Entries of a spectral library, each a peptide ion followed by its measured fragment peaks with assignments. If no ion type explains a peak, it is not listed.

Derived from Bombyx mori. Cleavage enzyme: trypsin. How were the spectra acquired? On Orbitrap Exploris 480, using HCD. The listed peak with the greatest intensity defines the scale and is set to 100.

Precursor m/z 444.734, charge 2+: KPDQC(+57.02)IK
101.07 6 Q immonium
101.11 12 a1
129.10 61 y1-H2O
130.09 25 y1-NH3
133.04 5 C(cam) immonium
147.11 48 y1
209.13 5 b2-NH3
213.09 5 PD internal
226.16 5 b2
242.19 4 y2-H2O
244.09 3 DQ internal
260.20 32 y2
323.17 3 b3-H2O
341.14 13 PDQ internal
380.69 23 y6^2+
402.18 3 QC(+57.02)I internal
404.13 6 DQC(+57.02) internal
420.23 13 y3
435.73 3 p-H2O^2+
436.22 14 p-NH3^2+
452.22 3 b4-NH3
469.24 6 b4
501.18 21 PDQC(+57.02) internal
530.28 6 y4-H2O
531.26 10 y4-NH3
548.29 15 y4
612.25 5 b5-NH3
614.26 8 PDQC(+57.02)I internal
629.27 11 b5
663.31 22 y5
742.36 5 b6
743.35 4 y6-NH3
760.37 100 y6
Certainty: confident

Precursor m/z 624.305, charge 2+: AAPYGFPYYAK
130.09 12 y1-NH3
136.08 38 Y immonium
141.10 5 AP-CO internal
143.08 13 b2
147.11 21 y1
169.10 4 AP internal
200.14 32 y2-H2O
218.15 18 y2
233.13 100 PY-CO internal
261.12 39 PY internal
318.15 19 PYG internal
381.21 24 y3
424.19 18 PYY internal
465.21 13 PYGF internal
495.23 10 PYYA internal
544.28 6 y4
553.27 19 y9^2+
562.27 4 PYGFP internal
641.33 73 y5
725.33 9 PYGFPY internal
788.40 12 y6
845.42 77 y7
1008.48 59 y8
1105.53 8 y9
Certainty: probable

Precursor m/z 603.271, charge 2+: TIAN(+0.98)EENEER
157.13 2 IA-CO internal
158.09 2 y1-NH3
159.08 1 AN(+0.98)-CO internal
175.12 16 y1
185.13 1 IA internal
187.07 2 AN(+0.98) internal
187.14 100 a2
215.14 22 b2
245.08 2 N(+0.98)E internal
286.18 1 b3
304.16 5 y2
433.21 1 y3
547.25 5 y4
676.29 8 y5
787.32 2 y6-H2O
805.33 16 y6
920.36 16 y7
973.39 2 y8-H2O
974.38 3 y8-NH3
991.40 73 y8
Certainty: confident